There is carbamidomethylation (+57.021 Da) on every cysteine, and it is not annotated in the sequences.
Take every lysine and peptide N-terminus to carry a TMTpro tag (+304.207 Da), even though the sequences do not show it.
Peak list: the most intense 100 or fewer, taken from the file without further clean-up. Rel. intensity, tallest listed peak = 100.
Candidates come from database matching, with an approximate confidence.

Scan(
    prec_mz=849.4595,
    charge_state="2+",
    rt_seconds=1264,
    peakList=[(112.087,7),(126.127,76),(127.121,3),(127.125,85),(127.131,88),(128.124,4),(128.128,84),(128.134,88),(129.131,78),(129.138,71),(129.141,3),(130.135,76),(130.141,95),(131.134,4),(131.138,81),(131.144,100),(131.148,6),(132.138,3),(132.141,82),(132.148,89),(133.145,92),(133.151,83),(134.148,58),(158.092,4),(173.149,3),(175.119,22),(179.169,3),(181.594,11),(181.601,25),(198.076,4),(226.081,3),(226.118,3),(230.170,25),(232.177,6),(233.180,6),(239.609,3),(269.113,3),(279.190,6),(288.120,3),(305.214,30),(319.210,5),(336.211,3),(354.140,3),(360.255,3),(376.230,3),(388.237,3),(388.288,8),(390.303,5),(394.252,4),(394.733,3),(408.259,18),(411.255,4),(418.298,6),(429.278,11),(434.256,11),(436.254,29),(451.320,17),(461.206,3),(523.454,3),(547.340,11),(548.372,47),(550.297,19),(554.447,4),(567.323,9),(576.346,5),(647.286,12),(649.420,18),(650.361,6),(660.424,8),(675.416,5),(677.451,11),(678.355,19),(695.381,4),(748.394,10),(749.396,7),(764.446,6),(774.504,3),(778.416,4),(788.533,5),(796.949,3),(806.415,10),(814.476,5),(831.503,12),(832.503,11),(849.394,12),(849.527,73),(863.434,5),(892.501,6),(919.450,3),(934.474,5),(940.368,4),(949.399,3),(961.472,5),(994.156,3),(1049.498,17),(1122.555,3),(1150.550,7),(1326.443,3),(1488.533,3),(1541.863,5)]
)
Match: MNQQGADTPK (prob. 99%)
Formula: C59[13C]14H122N16[15N]4O23S; Calculated monoisotopic mass: 1696.9063 Da; Intensity explained: 78%; Source protein: SEC14-like protein 2 (Sec14l2, Q99J08); Location: 394-403; Species: Mus musculus; Measured neutral mass: 1696.904 Da; Residues whose order the peaks leave open: none
Marked peaks: 126.127 tag reporter, 127.121 tag reporter, 127.125 tag reporter, 127.131 tag reporter, 128.124 tag reporter, 128.128 tag reporter, 128.134 tag reporter, 129.131 tag reporter, 129.138 tag reporter, 129.141 tag reporter, 130.135 tag reporter, 130.141 tag reporter, 131.134 tag reporter, 131.138 tag reporter, 131.144 tag reporter, 131.148 tag reporter, 132.138 tag reporter, 132.141 tag reporter, 132.148 tag reporter, 133.145 tag reporter, 133.151 tag reporter, 134.148 tag reporter, 288.120 int. ADT, 305.214 tag ion, 408.259 a1, 436.254 b1, 451.320 y1, 548.372 y2, 550.297 b2, 649.420 y3, 650.361 a3, 678.355 b3, 764.446 y4, 778.416 a4, 806.415 b4, 863.434 b5, 892.501 y6, 934.474 b6, 1049.498 b7, 1122.555 a8, 1150.550 b8

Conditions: Sample from Mus musculus. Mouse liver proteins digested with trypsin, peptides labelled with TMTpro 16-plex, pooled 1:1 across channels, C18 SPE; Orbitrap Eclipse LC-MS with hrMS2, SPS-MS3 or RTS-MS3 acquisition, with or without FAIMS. Sample conditions: material: liver; mixed channels: liver from 8 mouse strains (129S1/SvImJ, A/J, C57BL/6J, CAST/EiJ, NOD/ShiLtJ, NZO/HlLtJ, PWK/PhJ, WSB/EiJ). For digestion, trypsin was used. Mass spectrometer: Orbitrap Eclipse. Fragmentation method: HCD.